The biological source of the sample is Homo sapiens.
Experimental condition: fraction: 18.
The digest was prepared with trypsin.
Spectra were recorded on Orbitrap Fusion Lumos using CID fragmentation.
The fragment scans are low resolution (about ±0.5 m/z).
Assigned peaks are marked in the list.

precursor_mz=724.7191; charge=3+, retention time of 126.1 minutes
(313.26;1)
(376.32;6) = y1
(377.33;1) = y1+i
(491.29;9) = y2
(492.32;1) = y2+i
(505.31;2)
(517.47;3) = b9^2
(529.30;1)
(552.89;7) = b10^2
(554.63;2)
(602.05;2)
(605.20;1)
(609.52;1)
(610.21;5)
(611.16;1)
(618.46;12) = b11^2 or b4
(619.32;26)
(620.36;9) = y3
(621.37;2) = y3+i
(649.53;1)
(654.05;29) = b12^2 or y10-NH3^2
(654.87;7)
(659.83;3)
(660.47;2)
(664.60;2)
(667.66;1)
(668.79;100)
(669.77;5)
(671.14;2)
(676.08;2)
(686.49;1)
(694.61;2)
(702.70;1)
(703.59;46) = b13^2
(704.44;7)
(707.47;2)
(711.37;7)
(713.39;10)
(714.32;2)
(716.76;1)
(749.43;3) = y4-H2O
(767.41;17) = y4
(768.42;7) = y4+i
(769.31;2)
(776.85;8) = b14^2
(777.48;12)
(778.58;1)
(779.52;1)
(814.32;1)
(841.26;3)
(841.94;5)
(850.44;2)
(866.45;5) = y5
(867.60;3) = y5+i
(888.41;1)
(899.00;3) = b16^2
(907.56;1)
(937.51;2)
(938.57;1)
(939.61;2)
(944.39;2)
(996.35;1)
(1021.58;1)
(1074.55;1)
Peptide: [+229.1629]-VTMGSGSLAAMAVFEDK[+229.1629]
Match confidence: good
Modified residues: a TMT 6/10/11-plex tag on the N-terminus and a TMT 6/10/11-plex tag on K17
Molecular formula: C89[13C]8H160N20[15N]2O29S2
Calculated monoisotopic mass: 2171.1372 Da
Precursor mass error: -0.8 ppm
Explained intensity: 41%
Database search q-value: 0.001
From protein: Proteasome subunit beta type-7 (PSMB7, Q99436)
Location: 168-184
Protein's organism: Homo sapiens